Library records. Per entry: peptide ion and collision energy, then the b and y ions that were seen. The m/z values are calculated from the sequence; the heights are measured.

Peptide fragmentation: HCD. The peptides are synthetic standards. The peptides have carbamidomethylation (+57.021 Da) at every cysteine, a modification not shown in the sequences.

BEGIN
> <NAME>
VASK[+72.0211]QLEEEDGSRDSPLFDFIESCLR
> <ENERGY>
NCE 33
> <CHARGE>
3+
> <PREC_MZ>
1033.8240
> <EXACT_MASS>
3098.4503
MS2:
m/z=1703.772; intensity=3; annotation=b15
m/z=1501.713; intensity=8; annotation=b13
m/z=1258.580; intensity=100; annotation=b11
m/z=1201.558; intensity=92; annotation=b10
m/z=949.957; intensity=6; annotation=y16²⁺
m/z=828.446; intensity=3; annotation=b7
m/z=699.404; intensity=4; annotation=b6
m/z=586.320; intensity=7; annotation=b5
m/z=458.261; intensity=9; annotation=b4
m/z=288.203; intensity=3; annotation=y2
m/z=258.145; intensity=7; annotation=b3
m/z=175.119; intensity=22; annotation=y1
m/z=171.113; intensity=27; annotation=b2
END

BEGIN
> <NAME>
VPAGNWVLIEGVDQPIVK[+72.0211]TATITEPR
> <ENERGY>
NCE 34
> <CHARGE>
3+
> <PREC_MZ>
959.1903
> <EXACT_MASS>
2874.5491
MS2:
m/z=1640.885; intensity=3; annotation=y14
m/z=1525.858; intensity=3; annotation=y13
m/z=1478.764; intensity=10; annotation=b14
m/z=1397.800; intensity=55; annotation=y12
m/z=1350.705; intensity=10; annotation=b13
m/z=1300.747; intensity=16; annotation=y11
m/z=1235.678; intensity=7; annotation=b12
m/z=1187.663; intensity=66; annotation=y10
m/z=1187.654; intensity=66; annotation=b22²⁺
m/z=1136.610; intensity=26; annotation=b11
m/z=1088.595; intensity=74; annotation=y9
m/z=1080.589; intensity=9; annotation=b20²⁺
m/z=1079.588; intensity=12; annotation=b10
m/z=950.546; intensity=23; annotation=b9
m/z=888.479; intensity=82; annotation=y8
m/z=870.481; intensity=6; annotation=y15²⁺
m/z=837.462; intensity=37; annotation=b8
m/z=787.431; intensity=43; annotation=y7
m/z=724.378; intensity=26; annotation=b7
m/z=716.394; intensity=34; annotation=y6
m/z=699.404; intensity=4; annotation=y12²⁺
m/z=625.309; intensity=31; annotation=b6
m/z=615.346; intensity=15; annotation=y5
m/z=544.801; intensity=2; annotation=y9²⁺
m/z=502.262; intensity=31; annotation=y4
m/z=439.230; intensity=5; annotation=b5
m/z=401.214; intensity=9; annotation=y3
m/z=325.187; intensity=1; annotation=b4
m/z=272.172; intensity=100; annotation=y2
m/z=268.166; intensity=3; annotation=b3
m/z=197.128; intensity=4; annotation=b2
m/z=175.119; intensity=16; annotation=y1
END

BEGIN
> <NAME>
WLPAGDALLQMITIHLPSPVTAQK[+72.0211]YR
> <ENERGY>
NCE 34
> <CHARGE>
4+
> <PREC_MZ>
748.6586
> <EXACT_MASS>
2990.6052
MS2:
m/z=1468.791; intensity=9; annotation=y12
m/z=1331.732; intensity=14; annotation=y11
m/z=1262.683; intensity=4; annotation=y22²⁺
m/z=1218.648; intensity=100; annotation=y10
m/z=1121.595; intensity=6; annotation=y9
m/z=1034.563; intensity=10; annotation=y8
m/z=1028.058; intensity=4; annotation=b19²⁺
m/z=1028.056; intensity=4; annotation=y17²⁺
m/z=979.532; intensity=3; annotation=b18²⁺
m/z=964.027; intensity=5; annotation=y16²⁺
m/z=937.514; intensity=8; annotation=b9
m/z=937.510; intensity=8; annotation=y7
m/z=898.507; intensity=4; annotation=y15²⁺
m/z=841.965; intensity=5; annotation=y14²⁺
m/z=838.442; intensity=56; annotation=y6
m/z=824.430; intensity=8; annotation=b8
m/z=737.394; intensity=25; annotation=y5
m/z=734.899; intensity=3; annotation=y12²⁺
m/z=711.346; intensity=9; annotation=b7
m/z=666.370; intensity=32; annotation=y11²⁺
m/z=666.357; intensity=32; annotation=y4
m/z=640.309; intensity=3; annotation=b6
m/z=538.298; intensity=13; annotation=y3
m/z=517.785; intensity=4; annotation=y8²⁺
m/z=469.259; intensity=3; annotation=y7²⁺
m/z=338.182; intensity=9; annotation=y2
m/z=333.682; intensity=3; annotation=y4²⁺
m/z=300.171; intensity=15; annotation=b2
m/z=175.119; intensity=17; annotation=y1
END

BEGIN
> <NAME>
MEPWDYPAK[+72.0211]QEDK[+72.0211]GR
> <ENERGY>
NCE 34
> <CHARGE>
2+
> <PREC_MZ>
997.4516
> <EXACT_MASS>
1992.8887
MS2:
m/z=1733.813; intensity=4; annotation=y13
m/z=1450.681; intensity=26; annotation=y11
m/z=1335.654; intensity=30; annotation=y10
m/z=1172.591; intensity=100; annotation=y9
m/z=1075.538; intensity=11; annotation=y8
m/z=1004.501; intensity=12; annotation=y7
m/z=804.385; intensity=11; annotation=y6
m/z=676.326; intensity=4; annotation=y5
m/z=668.331; intensity=7; annotation=y10²⁺
m/z=586.799; intensity=8; annotation=y9²⁺
m/z=547.283; intensity=3; annotation=y4
m/z=432.257; intensity=18; annotation=y3
m/z=358.143; intensity=3; annotation=b3
m/z=261.090; intensity=9; annotation=b2
m/z=232.140; intensity=5; annotation=y2
m/z=175.119; intensity=18; annotation=y1
END

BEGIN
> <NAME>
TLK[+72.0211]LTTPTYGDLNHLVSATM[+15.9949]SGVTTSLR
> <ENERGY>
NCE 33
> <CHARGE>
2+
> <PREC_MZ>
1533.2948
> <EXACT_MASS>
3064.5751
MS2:
m/z=1689.859; intensity=14; annotation=y16
m/z=1438.757; intensity=16; annotation=y14
m/z=1226.604; intensity=30; annotation=y12
m/z=820.452; intensity=24; annotation=y8
m/z=733.420; intensity=13; annotation=y7
m/z=730.435; intensity=13; annotation=b6
m/z=577.330; intensity=18; annotation=y5
m/z=528.339; intensity=19; annotation=b4
m/z=476.283; intensity=14; annotation=y4
m/z=415.255; intensity=100; annotation=b3
m/z=375.235; intensity=18; annotation=y3
END

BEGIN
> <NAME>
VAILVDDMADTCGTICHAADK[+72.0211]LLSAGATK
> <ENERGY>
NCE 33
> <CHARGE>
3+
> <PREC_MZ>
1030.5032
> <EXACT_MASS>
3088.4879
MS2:
m/z=1354.733; intensity=21; annotation=y13
m/z=1297.580; intensity=27; annotation=y24²⁺
m/z=1240.067; intensity=22; annotation=y23²⁺
m/z=1217.674; intensity=21; annotation=y12
m/z=1146.636; intensity=17; annotation=y11
m/z=1081.514; intensity=28; annotation=y20²⁺
m/z=1075.599; intensity=14; annotation=y10
m/z=960.572; intensity=22; annotation=y9
m/z=760.456; intensity=11; annotation=y8
m/z=647.372; intensity=17; annotation=y7
m/z=534.288; intensity=42; annotation=y6
m/z=496.349; intensity=6; annotation=b5
m/z=447.256; intensity=22; annotation=y5
m/z=397.281; intensity=38; annotation=b4
m/z=376.219; intensity=29; annotation=y4
m/z=319.198; intensity=7; annotation=y3
m/z=284.197; intensity=100; annotation=b3
m/z=248.160; intensity=15; annotation=y2
m/z=171.113; intensity=50; annotation=b2
m/z=147.113; intensity=8; annotation=y1
END

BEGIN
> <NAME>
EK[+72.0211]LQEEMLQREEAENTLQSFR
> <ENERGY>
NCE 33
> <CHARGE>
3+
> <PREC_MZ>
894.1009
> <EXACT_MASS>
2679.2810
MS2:
m/z=1323.618; intensity=13; annotation=y11
m/z=1194.575; intensity=9; annotation=y10
m/z=1176.068; intensity=100; annotation=y19²⁺
m/z=1119.526; intensity=83; annotation=y18²⁺
m/z=1065.532; intensity=26; annotation=y9
m/z=1055.497; intensity=87; annotation=y17²⁺
m/z=994.495; intensity=14; annotation=y8
m/z=990.976; intensity=51; annotation=y16²⁺
m/z=926.455; intensity=40; annotation=y15²⁺
m/z=865.453; intensity=23; annotation=y7
m/z=860.934; intensity=28; annotation=y14²⁺
m/z=804.392; intensity=19; annotation=y13²⁺
m/z=751.410; intensity=10; annotation=y6
m/z=740.363; intensity=16; annotation=y12²⁺
m/z=650.362; intensity=13; annotation=y5
m/z=537.278; intensity=15; annotation=y4
m/z=443.250; intensity=25; annotation=b3
m/z=409.219; intensity=9; annotation=y3
m/z=330.166; intensity=56; annotation=b2
m/z=322.187; intensity=2; annotation=y2
m/z=175.119; intensity=17; annotation=y1
END

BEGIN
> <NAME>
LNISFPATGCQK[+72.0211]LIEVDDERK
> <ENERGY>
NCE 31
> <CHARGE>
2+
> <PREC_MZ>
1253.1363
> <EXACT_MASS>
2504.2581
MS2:
m/z=1661.816; intensity=1; annotation=y13
m/z=1604.795; intensity=6; annotation=y12
m/z=1444.764; intensity=5; annotation=y11
m/z=1389.683; intensity=2; annotation=b12
m/z=1316.706; intensity=2; annotation=y10
m/z=1189.567; intensity=3; annotation=b11
m/z=1102.033; intensity=4; annotation=b19²⁺
m/z=1037.512; intensity=7; annotation=b18²⁺
m/z=1003.505; intensity=35; annotation=y8
m/z=979.998; intensity=2; annotation=b17²⁺
m/z=922.485; intensity=1; annotation=b16²⁺
m/z=917.454; intensity=1; annotation=y15²⁺
m/z=901.478; intensity=5; annotation=b9
m/z=890.421; intensity=49; annotation=y7
m/z=872.951; intensity=4; annotation=b15²⁺
m/z=844.456; intensity=4; annotation=b8
m/z=802.901; intensity=10; annotation=y12²⁺
m/z=761.379; intensity=38; annotation=y6
m/z=672.372; intensity=7; annotation=b6
m/z=662.310; intensity=34; annotation=y5
m/z=575.319; intensity=19; annotation=b5
m/z=547.283; intensity=78; annotation=y4
m/z=432.257; intensity=63; annotation=y3
m/z=428.250; intensity=27; annotation=b4
m/z=341.218; intensity=26; annotation=b3
m/z=303.214; intensity=25; annotation=y2
m/z=228.134; intensity=100; annotation=b2
m/z=147.113; intensity=20; annotation=y1
END

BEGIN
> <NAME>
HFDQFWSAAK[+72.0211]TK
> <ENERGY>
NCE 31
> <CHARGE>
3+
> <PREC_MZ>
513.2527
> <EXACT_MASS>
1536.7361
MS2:
m/z=1253.616; intensity=1; annotation=y10
m/z=863.462; intensity=17; annotation=y7
m/z=861.368; intensity=10; annotation=b6
m/z=677.383; intensity=100; annotation=y6
m/z=675.289; intensity=60; annotation=b5
m/z=590.351; intensity=15; annotation=y5
m/z=528.220; intensity=64; annotation=b4
m/z=519.314; intensity=28; annotation=y4
m/z=432.235; intensity=6; annotation=y7²⁺
m/z=400.162; intensity=33; annotation=b3
m/z=295.679; intensity=4; annotation=y5²⁺
m/z=285.135; intensity=50; annotation=b2
m/z=264.614; intensity=5; annotation=b4²⁺
m/z=248.160; intensity=20; annotation=y2
m/z=147.113; intensity=23; annotation=y1
END

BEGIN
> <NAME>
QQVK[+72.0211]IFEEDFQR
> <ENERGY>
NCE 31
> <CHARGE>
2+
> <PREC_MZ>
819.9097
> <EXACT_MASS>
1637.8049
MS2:
m/z=1464.701; intensity=1; annotation=b11
m/z=1382.695; intensity=30; annotation=y10
m/z=1283.627; intensity=43; annotation=y9
m/z=1083.510; intensity=56; annotation=y8
m/z=1074.547; intensity=1; annotation=b8
m/z=970.427; intensity=100; annotation=y7
m/z=823.358; intensity=31; annotation=y6
m/z=816.461; intensity=1; annotation=b6
m/z=732.854; intensity=1; annotation=b11²⁺
m/z=694.315; intensity=22; annotation=y5
m/z=642.317; intensity=4; annotation=y9²⁺
m/z=595.290; intensity=1; annotation=b9²⁺
m/z=565.273; intensity=17; annotation=y4
m/z=556.309; intensity=9; annotation=b4
m/z=542.259; intensity=6; annotation=y8²⁺
m/z=485.717; intensity=1; annotation=y7²⁺
m/z=450.246; intensity=41; annotation=y3
m/z=356.193; intensity=31; annotation=b3
m/z=303.178; intensity=9; annotation=y2
m/z=257.124; intensity=32; annotation=b2
m/z=175.119; intensity=36; annotation=y1
END

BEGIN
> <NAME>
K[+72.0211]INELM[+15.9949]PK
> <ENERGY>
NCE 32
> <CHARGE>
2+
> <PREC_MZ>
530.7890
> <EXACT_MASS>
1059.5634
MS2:
m/z=914.465; intensity=1; annotation=b7
m/z=860.455; intensity=4; annotation=y7
m/z=817.412; intensity=35; annotation=b6
m/z=747.371; intensity=26; annotation=y6
m/z=670.377; intensity=4; annotation=b5
m/z=633.328; intensity=4; annotation=y5
m/z=557.293; intensity=12; annotation=b4
m/z=504.285; intensity=12; annotation=y4
m/z=428.250; intensity=3; annotation=b3
m/z=391.201; intensity=5; annotation=y3
m/z=374.189; intensity=1; annotation=y6²⁺
m/z=335.692; intensity=1; annotation=b5²⁺
m/z=314.207; intensity=6; annotation=b2
m/z=244.166; intensity=100; annotation=y2
m/z=147.113; intensity=12; annotation=y1
END

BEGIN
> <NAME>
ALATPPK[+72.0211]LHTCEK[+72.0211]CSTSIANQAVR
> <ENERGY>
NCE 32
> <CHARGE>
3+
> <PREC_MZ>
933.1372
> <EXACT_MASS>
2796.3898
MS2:
m/z=1535.748; intensity=1; annotation=y13
m/z=1363.684; intensity=1; annotation=y23²⁺
m/z=1271.623; intensity=6; annotation=y21²⁺
m/z=1221.099; intensity=15; annotation=y20²⁺
m/z=1046.559; intensity=19; annotation=y10
m/z=959.527; intensity=6; annotation=y9
m/z=858.479; intensity=14; annotation=y8
m/z=796.411; intensity=2; annotation=b13²⁺
m/z=771.447; intensity=11; annotation=y7
m/z=751.435; intensity=1; annotation=b7
m/z=658.363; intensity=48; annotation=y6
m/z=587.326; intensity=12; annotation=y5
m/z=473.283; intensity=1; annotation=y4
m/z=454.266; intensity=1; annotation=b5
m/z=429.743; intensity=1; annotation=y8²⁺
m/z=357.213; intensity=43; annotation=b4
m/z=345.224; intensity=5; annotation=y3
m/z=274.187; intensity=3; annotation=y2
m/z=256.166; intensity=55; annotation=b3
m/z=185.128; intensity=100; annotation=b2
m/z=175.119; intensity=27; annotation=y1
END

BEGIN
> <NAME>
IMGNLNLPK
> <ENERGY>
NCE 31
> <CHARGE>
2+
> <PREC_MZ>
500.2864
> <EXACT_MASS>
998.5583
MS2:
m/z=886.482; intensity=33; annotation=y8
m/z=853.460; intensity=1; annotation=b8
m/z=755.441; intensity=56; annotation=y7
m/z=698.420; intensity=4; annotation=y6
m/z=643.323; intensity=6; annotation=b6
m/z=584.377; intensity=3; annotation=y5
m/z=529.280; intensity=1; annotation=b5
m/z=471.293; intensity=5; annotation=y4
m/z=443.744; intensity=1; annotation=y8²⁺
m/z=416.196; intensity=1; annotation=b4
m/z=357.250; intensity=12; annotation=y3
m/z=302.153; intensity=2; annotation=b3
m/z=292.692; intensity=1; annotation=y5²⁺
m/z=245.132; intensity=12; annotation=b2
m/z=244.166; intensity=100; annotation=y2
m/z=236.150; intensity=1; annotation=y4²⁺
m/z=147.113; intensity=8; annotation=y1
END